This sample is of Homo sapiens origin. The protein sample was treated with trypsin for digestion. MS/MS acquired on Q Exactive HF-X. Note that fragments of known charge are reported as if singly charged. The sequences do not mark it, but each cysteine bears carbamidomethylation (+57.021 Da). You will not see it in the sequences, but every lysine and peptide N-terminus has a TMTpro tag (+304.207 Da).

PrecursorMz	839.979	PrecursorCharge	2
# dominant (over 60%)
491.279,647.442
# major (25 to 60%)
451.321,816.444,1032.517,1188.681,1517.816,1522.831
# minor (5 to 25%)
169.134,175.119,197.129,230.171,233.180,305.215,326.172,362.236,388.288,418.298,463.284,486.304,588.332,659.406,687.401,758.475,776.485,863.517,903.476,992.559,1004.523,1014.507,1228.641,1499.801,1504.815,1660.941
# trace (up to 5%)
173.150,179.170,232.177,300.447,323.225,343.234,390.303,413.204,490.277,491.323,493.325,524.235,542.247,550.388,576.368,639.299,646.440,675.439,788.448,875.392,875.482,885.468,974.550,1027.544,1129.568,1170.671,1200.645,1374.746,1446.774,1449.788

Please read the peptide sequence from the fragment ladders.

Neutral precursor mass: 1677.943 Da, from m/z 839.979 at charge 2+.

The y ions, taken from the C-terminus, build up from water plus a proton (19.018):
y1 451.321: +432.303 = K(+304.21)
y2 550.388: +99.067 = V
y3 647.442: +97.054 = P
y4 776.485: +129.043 = E
y5 863.517: +87.032 = S
y6 992.559: +129.042 = maybe E
y8 1188.681: +196.122 = tentatively P + V, order unknown
Mass difference, last y ion to MH+: 490.27 = tentatively W, or A + D, or E + G, after taking off the terminal +304.21, order unknown

b ions, from the N-terminus, starting at a proton (1.007):
b1 362.236: +361.229 = G with the terminal +304.21
b2 491.279: +129.043 = E
b3 588.332: +97.053 = P
b4 687.401: +99.069 = V
b5 816.444: +129.043 = maybe E
b6 903.476: +87.032 = S
b7 1032.517: +129.041 = E
b8 1129.568: +97.051 = P
b9 1228.641: +99.073 = V
What remains between the final b ion and the whole peptide (MH+, less water)? 432.30 = K(+304.21)

These steps get as far as GEPV[129.043]SEPVK, leaving the gaps open.

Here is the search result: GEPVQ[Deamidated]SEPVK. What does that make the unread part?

129.043 Da is Q[Deamidated], whose residues add up to 129.043.
Total: 1677.943 Da calculated, 1677.943 Da from the precursor.

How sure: almost certain, 99%
Peaks accounted for: internal-PV-CO (169.134), internal-PV (197.129), cleaved tag (305.215), internal-EPV (326.172), b1 (362.236), internal-PVQ[Deamidated]S (413.204), y1 (451.321), a2 (463.284), b2 (491.279), internal-PVQ[Deamidated]SE (542.247), y2 (550.388), b3 (588.332), internal-PVQ[Deamidated]SEP (639.299), y3 (647.442), a4 (659.406), b4 (687.401), y4-H2O (758.475), y4 (776.485), a5 (788.448), b5 (816.444), y5 (863.517), a6 (875.482), b6-H2O (885.468), b6 (903.476), y6-H2O (974.550), y6 (992.559), a7 (1004.523), b7-H2O (1014.507), b7 (1032.517), b8 (1129.568), y8-H2O (1170.671), y8 (1188.681), a9 (1200.645), b9 (1228.641)